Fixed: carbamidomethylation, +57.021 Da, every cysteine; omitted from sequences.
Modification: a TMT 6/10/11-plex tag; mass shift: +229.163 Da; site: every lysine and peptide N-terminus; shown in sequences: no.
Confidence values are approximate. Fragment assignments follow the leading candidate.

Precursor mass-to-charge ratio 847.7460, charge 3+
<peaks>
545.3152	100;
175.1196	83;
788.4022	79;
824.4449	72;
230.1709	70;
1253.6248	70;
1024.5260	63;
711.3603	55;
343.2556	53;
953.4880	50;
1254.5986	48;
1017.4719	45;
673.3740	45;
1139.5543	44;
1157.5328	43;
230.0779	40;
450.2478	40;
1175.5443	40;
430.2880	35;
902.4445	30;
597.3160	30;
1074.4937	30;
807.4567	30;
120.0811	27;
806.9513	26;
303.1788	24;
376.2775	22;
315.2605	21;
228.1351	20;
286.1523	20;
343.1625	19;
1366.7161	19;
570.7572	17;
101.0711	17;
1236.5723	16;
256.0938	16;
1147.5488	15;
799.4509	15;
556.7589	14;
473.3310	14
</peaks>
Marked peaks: 175.1196 is y1 +R, 303.1788 is y2 +Q, 450.2478 is y3 +F, 597.3160 is y4 +F, 711.3603 is y5 +N, 824.4449 is y6 +L, 953.4880 is y7 +E, 1024.5260 is y8 +A, 1139.5543 is y9 +D, 343.2556 is b1 +I, 430.2880 is b2 +S, 545.3152 is b3 +D, 673.3740 is b4 +Q, 788.4022 is b5 +D, 902.4445 is b6 +N, 1017.4719 is b7 +D, 1074.4937 is b8 +G, 1175.5443 is b9 +T, 286.1523 is y2-NH3, 1236.5723 is y10-NH3, 1157.5328 is b9-H2O, 315.2605 is a1, 1147.5488 is a9, 228.1351 is internal-LN, 230.0779 is internal-DN, 343.1625 is internal-LND, 101.0711 is imm Q, 120.0811 is imm F, 230.1709 is intact tag
Peptide matches: {"ISDQDNDGTLNDAELNFFQR": "99%"}
Elemental formula: C105[13C]4H166N29[15N]O40
Monoisotopic mass: 2540.1982 Da
Backbone bonds with an ion: 18 of 19
Species: Rattus norvegicus

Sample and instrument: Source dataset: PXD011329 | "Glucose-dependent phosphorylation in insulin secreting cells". The material is from Rattus norvegicus. Recorded for this sample: strain: INS-1E; material: cell lysate; medium: Krebs-Ringer bicarbonate HEPES buffer; extract: TiO2 phosphopeptide-enriched; multiplexed conditions: high glucose 16.7 mM and low glucose 2.5 mM at 5, 30 and 60 min. Cleaved with trypsin. MS instrument: LTQ Orbitrap Elite.